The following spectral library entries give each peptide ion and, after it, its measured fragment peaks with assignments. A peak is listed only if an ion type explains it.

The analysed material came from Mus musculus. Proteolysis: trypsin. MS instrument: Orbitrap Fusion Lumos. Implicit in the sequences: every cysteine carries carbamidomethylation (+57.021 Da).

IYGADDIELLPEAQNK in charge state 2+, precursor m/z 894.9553
(129.102; 31) y1-H2O
(136.076; 180) imm. Y
(244.093; 31) internal GAD
(249.161; 243) a2
(261.157; 47) y2
(277.156; 103) b2
(292.132; 43) internal YGA
(298.143; 28) internal PEA
(334.180; 138) b3
(359.121; 48) internal GADD
(389.217; 28) y3
(407.161; 44) internal YGAD
(426.201; 103) internal PEAQ
(460.255; 130) y4
(617.259; 38) b6-H2O
(668.343; 41) y6-H2O
(669.324; 78) y6-NH3
(686.349; 999) y6
(748.355; 29) b7
(782.414; 33) y7-NH3
(799.433; 174) y7
(877.389; 44) b8
(912.518; 80) y8
(1154.646; 78) y10
(1269.659; 52) y11
(1512.753; 108) y14
Estimated probability: 0.99